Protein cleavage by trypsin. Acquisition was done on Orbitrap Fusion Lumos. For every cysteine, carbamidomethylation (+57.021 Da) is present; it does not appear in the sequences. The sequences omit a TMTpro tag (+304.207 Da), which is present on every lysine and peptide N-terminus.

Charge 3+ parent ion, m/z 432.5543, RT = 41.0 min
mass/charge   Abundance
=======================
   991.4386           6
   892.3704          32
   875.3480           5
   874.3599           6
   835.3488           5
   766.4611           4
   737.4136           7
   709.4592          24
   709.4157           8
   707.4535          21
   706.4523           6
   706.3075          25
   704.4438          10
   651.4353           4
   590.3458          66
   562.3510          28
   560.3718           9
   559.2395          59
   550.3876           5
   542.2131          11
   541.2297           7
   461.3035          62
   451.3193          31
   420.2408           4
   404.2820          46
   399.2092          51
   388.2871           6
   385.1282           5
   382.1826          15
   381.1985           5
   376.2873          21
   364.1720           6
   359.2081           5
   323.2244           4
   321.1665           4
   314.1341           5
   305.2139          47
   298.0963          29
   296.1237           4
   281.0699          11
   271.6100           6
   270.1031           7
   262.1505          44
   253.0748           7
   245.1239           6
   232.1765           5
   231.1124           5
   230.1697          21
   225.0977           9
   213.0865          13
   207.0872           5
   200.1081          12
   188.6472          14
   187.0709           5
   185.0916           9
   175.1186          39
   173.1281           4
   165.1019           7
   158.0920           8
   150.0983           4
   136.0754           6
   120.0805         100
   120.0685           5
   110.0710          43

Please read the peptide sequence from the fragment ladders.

The 3+ precursor ion, m/z 432.5543, has neutral mass 1294.641 Da.

y series, read from the C-terminus, beginning at water plus a proton (19.018):
y1 175.1186: +156.1008 = R
y2 262.1505: +87.0319 = S
y3 399.2092: +137.0587 = H
y4 559.2395: +160.0303 = C(+57.02)
y5 706.3075: +147.0680 = F
y6 835.3488: +129.0413 = E
y7 892.3704: +57.0216 = G
MH+ minus the last y ion: 403.28 = V with the terminal +304.21

b series, read from the N-terminus, beginning at a proton (1.007):
b1 404.2820: +403.2747 = V with the terminal +304.21
b2 461.3035: +57.0215 = G
b3 590.3458: +129.0423 = E
b4 737.4136: +147.0678 = F

Calculated mass 1294.641 Da; matched peptide VGEFCHSR.

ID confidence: 99%
Ion assignments: 110.0710 = imm. H, 120.0805 = imm. F, 158.0920 = y1-NH3, 175.1186 = y1, 187.0709 = GE internal, 200.1081 = y3 2+, 207.0872 = HS-H2O internal, 225.0977 = HS internal, 245.1239 = y2-NH3, 262.1505 = y2, 270.1031 = CH-CO internal, 271.6100 = y4-NH3 2+, 298.0963 = CH internal, 305.2139 = intact tag, 376.2873 = a1, 381.1985 = y3-H2O, 382.1826 = y3-NH3, 385.1282 = CHS internal, 399.2092 = y3, 404.2820 = b1, 461.3035 = b2, 541.2297 = y4-H2O, 542.2131 = y4-NH3, 559.2395 = y4, 562.3510 = a3, 590.3458 = b3, 706.3075 = y5, 709.4157 = a4, 737.4136 = b4, 835.3488 = y6, 874.3599 = y7-H2O, 875.3480 = y7-NH3, 892.3704 = y7